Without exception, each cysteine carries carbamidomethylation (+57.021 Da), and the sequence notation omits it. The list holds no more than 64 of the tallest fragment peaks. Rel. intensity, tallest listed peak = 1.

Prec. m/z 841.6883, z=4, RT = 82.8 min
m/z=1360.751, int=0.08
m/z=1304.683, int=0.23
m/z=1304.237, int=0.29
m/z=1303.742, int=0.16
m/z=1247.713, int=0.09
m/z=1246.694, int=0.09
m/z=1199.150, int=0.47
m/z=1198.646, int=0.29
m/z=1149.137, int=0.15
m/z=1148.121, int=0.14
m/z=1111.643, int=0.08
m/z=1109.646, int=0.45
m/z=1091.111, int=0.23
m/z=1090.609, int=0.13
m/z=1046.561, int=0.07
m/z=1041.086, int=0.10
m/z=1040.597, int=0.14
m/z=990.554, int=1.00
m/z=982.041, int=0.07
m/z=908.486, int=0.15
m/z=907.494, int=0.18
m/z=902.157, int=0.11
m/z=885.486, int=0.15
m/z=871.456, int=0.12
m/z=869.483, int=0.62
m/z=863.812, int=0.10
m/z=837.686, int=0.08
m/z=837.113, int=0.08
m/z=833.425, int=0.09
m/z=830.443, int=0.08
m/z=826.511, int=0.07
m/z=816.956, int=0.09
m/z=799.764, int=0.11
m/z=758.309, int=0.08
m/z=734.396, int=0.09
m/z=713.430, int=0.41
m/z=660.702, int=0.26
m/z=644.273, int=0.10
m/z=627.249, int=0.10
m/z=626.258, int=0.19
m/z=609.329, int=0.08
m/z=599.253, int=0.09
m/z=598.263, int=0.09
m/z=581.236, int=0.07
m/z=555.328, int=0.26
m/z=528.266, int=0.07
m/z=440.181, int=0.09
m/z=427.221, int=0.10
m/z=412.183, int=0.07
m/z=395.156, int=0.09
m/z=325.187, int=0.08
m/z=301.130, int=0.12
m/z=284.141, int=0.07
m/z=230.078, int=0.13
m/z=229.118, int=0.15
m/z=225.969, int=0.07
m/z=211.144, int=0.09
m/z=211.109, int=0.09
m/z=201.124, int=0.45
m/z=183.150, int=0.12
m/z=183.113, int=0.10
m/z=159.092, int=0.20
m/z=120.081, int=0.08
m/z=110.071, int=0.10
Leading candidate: EVDNWNPLTDTVPIHSWIHPWLPLLQSR (confidence 0.99)
Mods: none
Explained intensity: 71%
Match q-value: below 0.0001
Order taken from the database: E1-V2, D3-W5, P7-L8, T11-V12, P13-I14, S16-I18, P20-W21, P23-R28
Peak annotations:
713.43 y6
826.51 y7
1109.65 y9
555.33 y9^2
1246.69 y10
816.96 y13^2
885.49 y14^2
990.55 y16^2
660.70 y16^3
1090.61 y18^2
1148.12 y19^2
1198.65 y20^2
869.48 y22^3
1360.75 y23^2
907.49 y23^3
229.12 b2
644.27 b5
758.31 b6
982.04 y16-NH3^2
211.11 b2-H2O
440.18 b4-H2O
626.26 b5-H2O
627.25 b5-NH3
201.12 a2
183.15 internal-PL-CO
211.14 internal-PL
230.08 internal-DN
284.14 internal-PW
301.13 internal-NW
325.19 internal-NPL
427.22 internal-PLTD
528.27 internal-PLTDT
734.40 internal-PIHSWI
110.07 imm(H)
159.09 imm(W)
1091.11 y18^2 isotope
1199.15 y20^2 isotope

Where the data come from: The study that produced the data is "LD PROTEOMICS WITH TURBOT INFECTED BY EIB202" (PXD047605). The sample is from Scophthalmus maximus. Sample conditions: material: liver lipid droplets; time: 48 hours post-injection; treatment: PBS injection (control). Proteolytic enzyme: trypsin. Tandem mass spectra were obtained on Q Exactive HF by means of HCD fragmentation.